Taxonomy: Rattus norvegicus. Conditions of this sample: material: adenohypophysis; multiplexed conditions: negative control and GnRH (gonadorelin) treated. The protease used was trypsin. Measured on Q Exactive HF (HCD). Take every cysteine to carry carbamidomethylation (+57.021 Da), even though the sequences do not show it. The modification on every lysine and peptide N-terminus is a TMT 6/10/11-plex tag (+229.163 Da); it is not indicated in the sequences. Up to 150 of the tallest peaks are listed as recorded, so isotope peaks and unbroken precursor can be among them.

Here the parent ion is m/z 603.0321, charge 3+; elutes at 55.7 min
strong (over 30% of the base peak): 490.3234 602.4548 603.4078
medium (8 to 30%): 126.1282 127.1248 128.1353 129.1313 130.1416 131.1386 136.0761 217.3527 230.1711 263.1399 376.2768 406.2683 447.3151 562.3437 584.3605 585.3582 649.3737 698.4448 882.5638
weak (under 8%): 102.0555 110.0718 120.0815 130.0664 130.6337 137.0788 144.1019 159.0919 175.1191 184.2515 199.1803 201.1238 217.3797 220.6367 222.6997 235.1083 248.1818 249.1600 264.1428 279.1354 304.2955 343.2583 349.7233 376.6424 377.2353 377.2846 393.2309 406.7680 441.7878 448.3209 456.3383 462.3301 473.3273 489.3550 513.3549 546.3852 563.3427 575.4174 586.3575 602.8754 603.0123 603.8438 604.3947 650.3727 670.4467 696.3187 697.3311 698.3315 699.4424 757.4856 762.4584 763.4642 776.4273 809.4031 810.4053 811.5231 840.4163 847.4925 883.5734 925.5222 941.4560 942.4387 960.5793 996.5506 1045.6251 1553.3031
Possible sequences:
* ALGNILAYLSDAK [confident]
Elemental formula: C77[13C]8H141N17[15N]2O23
Calculated monoisotopic mass: 1806.0657 Da
Mass error: +4.9 ppm
Backbone bonds with an ion: 9 of 12
Protein match: Paladin (Pald1, D3ZCT5)
Residues: 525-537
Precursor neutral mass: 1806.074 Da
Residues whose order the peaks leave open: A1-N4
Marked peaks:
* 126.1282 = reporter
* 127.1248 = reporter
* 128.1353 = reporter
* 129.1313 = reporter
* 130.1416 = reporter
* 131.1386 = reporter
* 136.0761 = Imm-Y
* 137.0788 = Imm-Y isotope
* 201.1238 = int. LS
* 230.1711 = whole tag
* 235.1083 = int. AY
* 376.2768 = y1
* 447.3151 = y2
* 448.3209 = y2 isotope
* 562.3437 = y3
* 563.3427 = y3 isotope
* 585.3582 = b4
* 586.3575 = b4 isotope
* 649.3737 = y4
* 650.3727 = y4 isotope
* 670.4467 = a5
* 698.4448 = b5
* 699.4424 = b5 isotope
* 762.4584 = y5
* 763.4642 = y5 isotope
* 811.5231 = b6
* 882.5638 = b7
* 883.5734 = b7 isotope
* 925.5222 = y6
* 996.5506 = y7
* 1045.6251 = b8